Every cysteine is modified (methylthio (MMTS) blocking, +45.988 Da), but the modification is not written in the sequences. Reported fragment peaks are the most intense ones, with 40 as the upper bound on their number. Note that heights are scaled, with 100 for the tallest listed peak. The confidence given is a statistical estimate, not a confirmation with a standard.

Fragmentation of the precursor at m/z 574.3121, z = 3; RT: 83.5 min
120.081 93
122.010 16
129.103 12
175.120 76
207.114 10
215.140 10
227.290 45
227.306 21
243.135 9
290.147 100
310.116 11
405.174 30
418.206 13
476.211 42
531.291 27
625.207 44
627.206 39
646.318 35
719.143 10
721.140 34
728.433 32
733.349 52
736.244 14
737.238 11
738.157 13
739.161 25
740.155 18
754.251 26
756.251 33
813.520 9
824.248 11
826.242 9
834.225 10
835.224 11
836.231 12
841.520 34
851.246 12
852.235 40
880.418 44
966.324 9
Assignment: KLGTLASGIFSDIQDR
Match probability: 0.99
Mods: none
Chemical formula: C75H125N21O25
Monoisotopic mass: 1719.9155 Da
Precursor mass error: -0.6 ppm
Intensity explained: 48%
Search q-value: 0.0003
Measured neutral mass: 1719.914 Da
Order not shown by the fragments: K1-G8
Fragment annotation:
120.081: immonium F
175.120: y1
215.140: internal-TL
290.147: y2
418.206: y3
531.291: y4
646.318: y5
728.433: b8
733.349: y6
813.520: a9
841.520: b9
880.418: y7

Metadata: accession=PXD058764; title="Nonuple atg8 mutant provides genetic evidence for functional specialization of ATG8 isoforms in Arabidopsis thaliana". Organism: Arabidopsis thaliana. Digestion: trypsin. Recorded with HCD fragmentation (instrument: Orbitrap Exploris 480).